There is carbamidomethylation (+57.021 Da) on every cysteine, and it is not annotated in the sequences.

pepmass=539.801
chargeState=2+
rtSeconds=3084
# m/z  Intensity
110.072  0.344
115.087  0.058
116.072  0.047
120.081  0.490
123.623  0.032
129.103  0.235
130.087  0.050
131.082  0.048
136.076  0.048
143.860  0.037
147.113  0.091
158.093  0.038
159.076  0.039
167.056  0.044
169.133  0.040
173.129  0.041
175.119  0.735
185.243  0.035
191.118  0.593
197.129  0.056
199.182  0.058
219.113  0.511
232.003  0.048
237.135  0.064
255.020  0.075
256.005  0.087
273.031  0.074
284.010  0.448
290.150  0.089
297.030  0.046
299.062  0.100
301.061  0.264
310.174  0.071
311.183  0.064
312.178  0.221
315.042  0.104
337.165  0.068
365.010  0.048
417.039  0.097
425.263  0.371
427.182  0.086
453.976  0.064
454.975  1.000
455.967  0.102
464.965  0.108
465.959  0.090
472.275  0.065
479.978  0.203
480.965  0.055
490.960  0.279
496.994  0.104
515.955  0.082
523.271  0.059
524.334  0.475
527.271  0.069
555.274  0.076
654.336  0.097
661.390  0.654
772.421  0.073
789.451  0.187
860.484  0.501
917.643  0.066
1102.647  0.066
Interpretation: AFAQHVLHR
Match confidence: 0.99
Calculated mass: 1077.5832 Da | Explained intensity: 54% | Backbone bonds with an ion: 7 of 8 | Protein match: EGF domain-specific O-linked N-acetylglucosamine transferase (EOGT, Q5NDL2) | Organism: Homo sapiens | Observed mass: 1077.587 Da
Ions assigned:
175.119	y1 +R
312.178	y2 +H
425.263	y3 +L
524.334	y4 +V
661.390	y5 +H
789.451	y6 +Q
860.484	y7 +A
219.113	b2 +AF
290.150	b3 +A
555.274	b5 +QH
654.336	b6 +V
158.093	y1-NH3
772.421	y6-NH3
191.118	a2
527.271	a5
237.135	internal HV
337.165	internal AQH
110.072	imm(H)
120.081	imm(F)

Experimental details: This one is from Homo sapiens. Sample conditions: strain: HEK293T; material: cells; method: Q Exactive, data-dependent MS/MS. The peptides result from digestion with trypsin. Acquired with HCD fragmentation.